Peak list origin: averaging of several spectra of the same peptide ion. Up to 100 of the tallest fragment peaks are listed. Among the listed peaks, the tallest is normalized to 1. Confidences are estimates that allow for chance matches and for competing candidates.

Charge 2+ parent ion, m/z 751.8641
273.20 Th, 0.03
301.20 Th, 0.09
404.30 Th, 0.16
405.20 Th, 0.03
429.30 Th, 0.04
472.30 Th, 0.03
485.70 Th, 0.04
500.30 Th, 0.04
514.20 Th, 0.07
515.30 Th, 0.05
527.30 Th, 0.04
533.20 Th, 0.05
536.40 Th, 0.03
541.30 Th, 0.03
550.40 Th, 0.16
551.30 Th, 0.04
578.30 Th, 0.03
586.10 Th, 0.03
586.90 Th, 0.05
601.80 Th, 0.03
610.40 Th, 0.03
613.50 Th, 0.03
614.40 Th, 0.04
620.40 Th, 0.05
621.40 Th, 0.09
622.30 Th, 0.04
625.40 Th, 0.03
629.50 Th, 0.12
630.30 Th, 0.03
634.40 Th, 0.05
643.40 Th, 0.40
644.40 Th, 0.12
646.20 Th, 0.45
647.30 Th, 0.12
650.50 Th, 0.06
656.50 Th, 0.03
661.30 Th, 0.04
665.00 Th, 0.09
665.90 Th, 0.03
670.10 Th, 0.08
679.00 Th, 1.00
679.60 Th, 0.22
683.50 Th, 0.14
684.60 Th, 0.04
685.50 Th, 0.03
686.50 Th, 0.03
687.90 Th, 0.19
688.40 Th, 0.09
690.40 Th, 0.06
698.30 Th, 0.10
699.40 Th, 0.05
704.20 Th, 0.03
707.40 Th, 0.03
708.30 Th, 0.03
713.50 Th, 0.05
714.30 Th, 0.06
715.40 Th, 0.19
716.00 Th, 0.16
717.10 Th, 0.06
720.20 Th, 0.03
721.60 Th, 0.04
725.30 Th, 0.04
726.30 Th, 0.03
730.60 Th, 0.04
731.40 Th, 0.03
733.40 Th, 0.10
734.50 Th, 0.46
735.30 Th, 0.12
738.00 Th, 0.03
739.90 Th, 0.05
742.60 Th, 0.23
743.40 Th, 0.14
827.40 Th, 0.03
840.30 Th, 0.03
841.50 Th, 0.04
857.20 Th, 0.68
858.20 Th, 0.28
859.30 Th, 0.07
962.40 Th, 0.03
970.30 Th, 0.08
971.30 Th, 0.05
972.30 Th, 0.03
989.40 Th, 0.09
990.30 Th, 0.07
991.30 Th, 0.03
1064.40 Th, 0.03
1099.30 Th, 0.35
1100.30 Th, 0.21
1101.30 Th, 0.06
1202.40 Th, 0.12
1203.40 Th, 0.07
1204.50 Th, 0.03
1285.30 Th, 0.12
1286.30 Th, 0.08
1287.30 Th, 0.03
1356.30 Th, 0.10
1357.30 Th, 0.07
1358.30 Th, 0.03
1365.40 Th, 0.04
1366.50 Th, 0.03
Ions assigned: y4 533.20; y5 646.20; y8 989.40; y10 1202.40; y11++ 683.50; b4 514.20; b7 857.20; b8 970.30; b9 1099.30; b9++ 550.40; b10 1285.30; b10++ 643.40; b11++ 679.00; precursor-H2O++ 742.60; y5 isotope 647.30; b7 isotope 858.20; y8 isotope 990.30; b9 isotope 1100.30; y10 isotope 1203.40; b10 isotope 1286.30
Plausible peptides:
1. HYGRPMDIEWAK [99%]
Modified residues: none
Elemental formula: C68H99N19O18S
Monoisotopic mass: 1501.7136 Da
Matched intensity: 49%
Bond coverage: 8 of 11
Taxon: Escherichia coli
Residues whose order the peaks leave open: G3-R4, P5-D7

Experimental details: The sample originates from Escherichia coli. The peptide ions were fragmented by CID. The fragment scans are low resolution (about ±0.5 m/z).